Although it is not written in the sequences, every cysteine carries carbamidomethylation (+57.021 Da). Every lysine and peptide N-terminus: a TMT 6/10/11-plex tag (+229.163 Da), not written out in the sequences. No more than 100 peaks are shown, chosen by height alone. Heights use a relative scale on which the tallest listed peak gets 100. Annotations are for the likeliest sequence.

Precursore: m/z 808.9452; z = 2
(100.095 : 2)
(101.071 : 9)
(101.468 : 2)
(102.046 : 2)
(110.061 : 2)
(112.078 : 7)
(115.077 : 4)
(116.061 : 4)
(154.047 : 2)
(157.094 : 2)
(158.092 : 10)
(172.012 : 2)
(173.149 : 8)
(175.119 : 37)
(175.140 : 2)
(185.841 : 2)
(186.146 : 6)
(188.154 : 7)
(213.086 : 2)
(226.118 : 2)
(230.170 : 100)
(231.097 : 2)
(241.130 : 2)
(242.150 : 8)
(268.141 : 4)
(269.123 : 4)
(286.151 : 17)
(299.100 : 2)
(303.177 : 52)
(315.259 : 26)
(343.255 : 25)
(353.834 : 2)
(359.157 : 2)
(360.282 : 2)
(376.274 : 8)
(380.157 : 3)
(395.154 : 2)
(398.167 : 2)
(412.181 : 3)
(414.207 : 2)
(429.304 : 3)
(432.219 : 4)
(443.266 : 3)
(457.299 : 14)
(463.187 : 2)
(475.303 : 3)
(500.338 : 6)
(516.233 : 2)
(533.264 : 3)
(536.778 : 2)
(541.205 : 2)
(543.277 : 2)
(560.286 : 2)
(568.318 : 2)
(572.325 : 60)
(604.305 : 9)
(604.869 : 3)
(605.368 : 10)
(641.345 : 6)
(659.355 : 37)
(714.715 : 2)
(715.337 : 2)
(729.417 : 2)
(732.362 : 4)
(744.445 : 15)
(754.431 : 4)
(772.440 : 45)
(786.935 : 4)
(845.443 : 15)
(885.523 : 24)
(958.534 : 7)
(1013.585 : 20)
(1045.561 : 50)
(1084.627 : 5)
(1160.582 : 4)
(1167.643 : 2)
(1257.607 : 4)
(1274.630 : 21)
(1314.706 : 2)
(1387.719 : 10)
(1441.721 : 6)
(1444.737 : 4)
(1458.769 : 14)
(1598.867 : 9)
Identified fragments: y1 +R = 175.12 | y2 +Q = 303.18 | y3 +E = 432.22 | y4 +T = 533.26 | y5 +A = 604.31 | y6 +Q = 732.36 | y7 +L = 845.44 | y8 +I = 958.53 | y9 +S = 1045.56 | y10 +D = 1160.58 | y11 +N = 1274.63 | b1 +L = 343.26 | b2 +N = 457.30 | b3 +D = 572.33 | b4 +S = 659.36 | b5 +I = 772.44 | b6 +L = 885.52 | b7 +Q = 1013.59 | b8 +A = 1084.63 | b10 +TE = 1314.71 | y1-NH3 = 158.09 | y2-NH3 = 286.15 | y3-H2O = 414.21 | y4-NH3 = 516.23 | y6-NH3 = 715.34 | y11-NH3 = 1257.61 | b4-H2O = 641.35 | b5-H2O = 754.43 | b9-H2O = 1167.64 | a1 = 315.26 | a2 = 429.30 | a5 = 744.45 | internal TE-H2O = 213.09 | internal TE = 231.10 | internal LQ = 242.15 | internal TEQ = 359.16 | imm(Q) = 101.07 | cleaved tag = 230.17
Best match: LNDSILQATEQR 0.99
PTMs: only the fixed ones
Error: +1.6 ppm
Explained intensity: 79%
Backbone bonds with an ion: 11 of 11
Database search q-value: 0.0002
Taxon: Homo sapiens
Order taken from the database: none

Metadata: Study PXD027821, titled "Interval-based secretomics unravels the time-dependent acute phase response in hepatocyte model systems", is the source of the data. The biological source of the sample is Homo sapiens. Recorded for this sample: material: secretome (cell culture supernatant). The digesting enzyme was trypsin. The experiment used Q Exactive as its mass spectrometer.